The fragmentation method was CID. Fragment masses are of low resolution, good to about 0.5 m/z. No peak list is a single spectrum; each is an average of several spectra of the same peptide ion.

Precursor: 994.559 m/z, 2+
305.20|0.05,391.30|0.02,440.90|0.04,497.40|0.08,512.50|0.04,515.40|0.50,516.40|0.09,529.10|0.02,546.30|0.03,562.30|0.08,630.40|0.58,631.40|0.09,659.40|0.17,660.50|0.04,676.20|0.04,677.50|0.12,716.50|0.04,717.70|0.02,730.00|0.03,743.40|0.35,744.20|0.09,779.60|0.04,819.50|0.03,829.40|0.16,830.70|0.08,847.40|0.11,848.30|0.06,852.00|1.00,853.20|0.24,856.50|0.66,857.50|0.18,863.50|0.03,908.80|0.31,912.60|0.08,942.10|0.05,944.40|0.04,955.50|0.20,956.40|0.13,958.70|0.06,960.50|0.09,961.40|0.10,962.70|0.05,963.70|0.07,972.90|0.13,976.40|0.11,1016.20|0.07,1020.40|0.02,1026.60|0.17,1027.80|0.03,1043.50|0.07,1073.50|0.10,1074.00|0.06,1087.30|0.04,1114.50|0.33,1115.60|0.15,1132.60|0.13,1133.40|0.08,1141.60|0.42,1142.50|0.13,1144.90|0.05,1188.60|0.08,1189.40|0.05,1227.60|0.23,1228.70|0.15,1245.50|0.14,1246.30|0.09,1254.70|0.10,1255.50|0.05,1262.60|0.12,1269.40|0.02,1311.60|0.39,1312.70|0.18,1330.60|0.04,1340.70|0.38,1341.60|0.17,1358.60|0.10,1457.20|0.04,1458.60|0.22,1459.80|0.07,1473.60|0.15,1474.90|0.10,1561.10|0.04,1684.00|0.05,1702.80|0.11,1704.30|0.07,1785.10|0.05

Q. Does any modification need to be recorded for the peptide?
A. The answer is no.

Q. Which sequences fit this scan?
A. ATLPFFGIDAVIIDPLTGK (confidence 0.99)

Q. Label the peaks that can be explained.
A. 305.20 (y3 +TGK) | 515.40 (y5 +PL) | 630.40 (y6 +D) | 743.40 (y7 +I) | 856.50 (y8 +I) | 955.50 (y9 +V) | 1026.60 (y10 +A) | 1141.60 (y11 +D) | 1254.70 (y12 +I) | 1311.60 (y13 +G) | 1458.60 (y14 +F) | 730.00 (y14++) | 1702.80 (y16 +PF) | 852.00 (y16++) | 908.80 (y17++ +L) | 677.50 (b6) | 847.40 (b8 +GI) | 962.70 (b9 +D) | 1132.60 (b11 +AV) | 1245.50 (b12 +I) | 1358.60 (b13 +I) | 1473.60 (b14 +D) | 1684.00 (b16 +PL) | 1785.10 (b17 +T) | 497.40 (y5-H2O) | 562.30 (y11-H2O++) | 659.40 (b6-H2O) | 716.50 (b7-H2O) | 829.40 (b8-H2O) | 944.40 (b9-H2O) | 1114.50 (b11-H2O) | 1227.60 (b12-H2O) | 1340.70 (b13-H2O) | 819.50 (a8) | 516.40 (y5 iso1) | 631.40 (y6 iso1) | 660.50 (b6-H2O iso1) | 848.30 (b8 iso1) | 857.50 (y8 iso1) | 956.40 (y9 iso1) | 1115.60 (b11-H2O iso1) | 1133.40 (b11 iso1) | 1142.50 (y11 iso1) | 1228.70 (b12-H2O iso1) | 1246.30 (b12 iso1) | 1255.50 (y12 iso1) | 1312.70 (y13 iso1) | 1341.60 (b13-H2O iso1)